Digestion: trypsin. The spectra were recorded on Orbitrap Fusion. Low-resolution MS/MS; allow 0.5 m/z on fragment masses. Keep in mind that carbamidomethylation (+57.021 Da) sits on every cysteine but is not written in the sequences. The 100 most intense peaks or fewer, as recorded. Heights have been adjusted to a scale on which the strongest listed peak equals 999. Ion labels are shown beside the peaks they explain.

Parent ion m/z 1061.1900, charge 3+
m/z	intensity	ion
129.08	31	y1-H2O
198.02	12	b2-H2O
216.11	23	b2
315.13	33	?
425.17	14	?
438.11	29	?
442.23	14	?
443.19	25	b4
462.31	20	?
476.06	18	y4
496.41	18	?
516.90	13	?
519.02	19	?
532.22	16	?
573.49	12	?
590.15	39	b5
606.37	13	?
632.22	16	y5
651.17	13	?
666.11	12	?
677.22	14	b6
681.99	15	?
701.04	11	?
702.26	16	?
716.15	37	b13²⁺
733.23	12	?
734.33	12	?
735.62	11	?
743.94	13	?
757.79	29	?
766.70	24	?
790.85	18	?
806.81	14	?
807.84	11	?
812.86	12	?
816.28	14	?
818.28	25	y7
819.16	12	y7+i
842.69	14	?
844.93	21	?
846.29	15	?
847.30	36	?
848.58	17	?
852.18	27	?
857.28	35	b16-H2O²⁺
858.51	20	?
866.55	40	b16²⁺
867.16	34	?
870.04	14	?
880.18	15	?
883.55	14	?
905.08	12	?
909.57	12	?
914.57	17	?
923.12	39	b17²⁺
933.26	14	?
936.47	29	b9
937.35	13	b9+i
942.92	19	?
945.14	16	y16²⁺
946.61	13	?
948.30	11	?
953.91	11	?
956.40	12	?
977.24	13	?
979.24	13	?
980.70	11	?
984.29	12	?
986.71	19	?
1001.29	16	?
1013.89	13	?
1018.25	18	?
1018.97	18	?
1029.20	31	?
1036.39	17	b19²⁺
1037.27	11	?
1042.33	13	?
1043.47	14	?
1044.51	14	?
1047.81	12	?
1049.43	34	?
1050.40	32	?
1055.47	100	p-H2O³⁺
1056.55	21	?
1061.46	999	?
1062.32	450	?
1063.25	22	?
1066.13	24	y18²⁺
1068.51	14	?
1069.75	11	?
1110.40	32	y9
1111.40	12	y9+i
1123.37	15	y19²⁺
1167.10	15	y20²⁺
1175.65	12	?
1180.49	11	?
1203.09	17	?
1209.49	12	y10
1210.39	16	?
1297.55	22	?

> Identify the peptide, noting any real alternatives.
#1 KSQVFSTASDNQHTVTIQVYEGERPMTK - 0.99

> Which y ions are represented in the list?
y4, y5, y7, y9, y10, y16, y18, y19 and y20.